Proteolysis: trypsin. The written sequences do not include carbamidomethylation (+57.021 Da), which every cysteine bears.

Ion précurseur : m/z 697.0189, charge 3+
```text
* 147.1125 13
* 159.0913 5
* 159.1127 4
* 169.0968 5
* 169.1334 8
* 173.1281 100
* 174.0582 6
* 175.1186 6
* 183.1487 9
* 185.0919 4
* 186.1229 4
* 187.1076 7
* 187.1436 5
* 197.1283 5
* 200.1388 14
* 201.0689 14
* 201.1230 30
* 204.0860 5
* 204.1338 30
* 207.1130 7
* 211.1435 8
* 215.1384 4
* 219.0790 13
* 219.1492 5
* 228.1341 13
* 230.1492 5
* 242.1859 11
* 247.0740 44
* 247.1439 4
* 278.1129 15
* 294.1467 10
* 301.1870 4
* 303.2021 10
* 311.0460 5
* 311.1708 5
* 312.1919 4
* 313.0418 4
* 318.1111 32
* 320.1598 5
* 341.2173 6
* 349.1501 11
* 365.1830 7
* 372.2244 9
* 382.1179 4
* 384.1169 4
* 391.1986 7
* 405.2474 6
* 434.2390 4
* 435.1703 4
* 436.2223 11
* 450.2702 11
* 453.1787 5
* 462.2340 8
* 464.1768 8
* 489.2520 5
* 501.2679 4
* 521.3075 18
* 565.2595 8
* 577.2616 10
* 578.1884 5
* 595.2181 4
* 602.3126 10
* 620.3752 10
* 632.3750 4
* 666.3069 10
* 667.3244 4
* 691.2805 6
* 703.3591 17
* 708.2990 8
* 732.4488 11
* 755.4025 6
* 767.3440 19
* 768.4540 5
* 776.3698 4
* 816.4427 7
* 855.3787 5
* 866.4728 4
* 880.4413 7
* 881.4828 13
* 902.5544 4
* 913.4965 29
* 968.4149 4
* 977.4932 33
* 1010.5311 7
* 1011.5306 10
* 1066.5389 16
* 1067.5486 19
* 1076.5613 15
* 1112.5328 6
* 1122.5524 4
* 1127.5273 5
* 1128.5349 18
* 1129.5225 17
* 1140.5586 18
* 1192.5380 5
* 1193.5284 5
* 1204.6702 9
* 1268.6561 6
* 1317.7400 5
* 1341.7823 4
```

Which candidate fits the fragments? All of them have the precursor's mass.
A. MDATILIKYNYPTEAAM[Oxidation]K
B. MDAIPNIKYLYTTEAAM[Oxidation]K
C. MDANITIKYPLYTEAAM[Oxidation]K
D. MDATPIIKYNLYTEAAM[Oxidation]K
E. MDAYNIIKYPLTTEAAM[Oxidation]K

(E)
Count of matched b and y ions: 8 for A, 8 for B, 8 for C, 8 for D and 16 for E.

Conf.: near certain, 99%
Annotated peaks:
* 147.1125 = y1
* 219.0790 = a2
* 230.1492 = y2-CH4SO
* 247.0740 = b2
* 294.1467 = y2
* 301.1870 = y3-CH4SO
* 312.1919 = internal-PLT
* 318.1111 = b3
* 341.2173 = internal-NII
* 349.1501 = internal-AYN
* 365.1830 = y3
* 372.2244 = y4-CH4SO
* 391.1986 = internal-YNI
* 405.2474 = internal-IKY
* 436.2223 = y4
* 462.2340 = internal-AYNI
* 464.1768 = internal-DAYN
* 489.2520 = y9++
* 501.2679 = y5-CH4SO
* 565.2595 = y5
* 578.1884 = b5-NH3
* 595.2181 = b5
* 602.3126 = y6-CH4SO
* 666.3069 = y6
* 691.2805 = b6-NH3
* 703.3591 = b12-H2O++
* 708.2990 = b6
* 816.4427 = y8-CH4SO
* 880.4413 = y8
* 913.4965 = y9-CH4SO
* 977.4932 = y9
* 1076.5613 = y10-CH4SO
* 1112.5328 = b9
* 1122.5524 = y10-H2O
* 1140.5586 = y10
* 1268.6561 = y11
* 1317.7400 = y12-CH4SO